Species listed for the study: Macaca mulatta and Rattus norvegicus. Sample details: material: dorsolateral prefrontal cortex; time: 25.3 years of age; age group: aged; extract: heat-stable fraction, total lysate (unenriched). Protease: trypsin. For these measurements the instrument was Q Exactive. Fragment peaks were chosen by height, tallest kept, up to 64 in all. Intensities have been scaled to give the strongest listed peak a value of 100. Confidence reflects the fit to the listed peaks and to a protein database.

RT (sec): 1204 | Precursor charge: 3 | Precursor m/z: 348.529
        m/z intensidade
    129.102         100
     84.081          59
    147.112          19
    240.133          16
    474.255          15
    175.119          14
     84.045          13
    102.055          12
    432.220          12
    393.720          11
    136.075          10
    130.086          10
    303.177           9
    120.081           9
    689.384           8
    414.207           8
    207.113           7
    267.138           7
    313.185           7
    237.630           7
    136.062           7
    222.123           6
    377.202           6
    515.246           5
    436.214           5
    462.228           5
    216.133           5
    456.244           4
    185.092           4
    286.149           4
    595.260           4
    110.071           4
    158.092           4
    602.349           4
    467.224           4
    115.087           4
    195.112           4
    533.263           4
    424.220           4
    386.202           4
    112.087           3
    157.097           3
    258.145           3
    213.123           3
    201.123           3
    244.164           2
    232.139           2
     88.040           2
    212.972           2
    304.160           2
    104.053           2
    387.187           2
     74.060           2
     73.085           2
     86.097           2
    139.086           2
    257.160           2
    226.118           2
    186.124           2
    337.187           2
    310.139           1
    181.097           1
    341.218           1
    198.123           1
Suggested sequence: EKPSKPTEK, probability 99%
Formula: C45H78N12O16 | Calculated monoisotopic mass: 1042.5659 Da | Bonds covered: 6 of 8 | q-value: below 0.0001 | Order not shown by the fragments: E1-K2, T7-E8
Explained peaks: [(147.112, "y1"), (74.060, "y1²⁺"), (377.202, "y3"), (474.255, "y4"), (237.630, "y4²⁺"), (602.349, "y5"), (689.384, "y6"), (393.720, "y7²⁺"), (258.145, "b2"), (129.102, "y1-H2O"), (130.086, "y1-NH3"), (456.244, "y4-H2O"), (240.133, "b2-H2O"), (337.187, "b3-H2O"), (424.220, "b4-H2O"), (102.055, "a1"), (313.185, "internal-KPS"), (84.045, "Imm-E-H2O"), (84.081, "Imm-K-NH3")]